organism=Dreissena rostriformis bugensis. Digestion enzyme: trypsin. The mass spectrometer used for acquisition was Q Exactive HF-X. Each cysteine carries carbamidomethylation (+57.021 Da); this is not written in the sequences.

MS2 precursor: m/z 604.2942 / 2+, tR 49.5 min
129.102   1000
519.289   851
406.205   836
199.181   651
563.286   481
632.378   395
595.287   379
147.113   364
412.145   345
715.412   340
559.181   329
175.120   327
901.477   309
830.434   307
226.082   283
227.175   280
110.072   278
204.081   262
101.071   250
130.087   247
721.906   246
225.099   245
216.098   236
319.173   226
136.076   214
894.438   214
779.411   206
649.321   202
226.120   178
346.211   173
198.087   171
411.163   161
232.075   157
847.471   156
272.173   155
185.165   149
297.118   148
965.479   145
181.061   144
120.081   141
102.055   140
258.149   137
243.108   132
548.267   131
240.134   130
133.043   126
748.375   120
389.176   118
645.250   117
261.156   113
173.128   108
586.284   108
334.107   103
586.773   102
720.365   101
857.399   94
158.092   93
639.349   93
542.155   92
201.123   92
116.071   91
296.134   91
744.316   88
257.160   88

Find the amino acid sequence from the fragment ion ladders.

For the precursor at m/z 604.2942 in charge state 2+, the neutral mass is 1206.574 Da.

y ladder, read from the C-terminal end, beginning with water plus a proton (19.018):
y1 175.120: +156.102 = R
y3 319.173: +144.053 = tentatively G + S, order unknown
y4 406.205: +87.032 = S
y5 519.289: +113.084 = L/I
y6 632.378: +113.089 = L/I
y7 779.411: +147.033 = M(+15.99)
y8 894.438: +115.027 = D
y9 965.479: +71.041 = A
Last y ion to MH+: 242.10 = tentatively N + Q, order unknown

Result: [242.10 Da]ADM(ox)LLS[144.053 Da]R, incomplete where a mass is shown. I and L are not distinguished.

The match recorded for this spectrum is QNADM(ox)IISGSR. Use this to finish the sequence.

242.10 Da is QN, whose residues add up to 242.102.
144.053 Da is GS, whose residues add up to 144.053.
Whole peptide: calculated 1206.566 Da, measured 1206.574.

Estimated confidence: 90%
Identified fragments:
y5 519.289
y4 406.205
y6 632.378
prec-18^2+ 595.287
b4-17 412.145
y7-64 715.412
b5-17 559.181
y1 175.120
y9-64 901.477
y8-64 830.434
b2-17 226.082
a1 101.071
b2-18 225.099
y3 319.173
y8 894.438
y7 779.411
b4-18 411.163
b3-17 297.118
y9 965.479
b2 243.108
y4-17 389.176
int(ADM(ox)) 334.107
y1-17 158.092
b3-18 296.134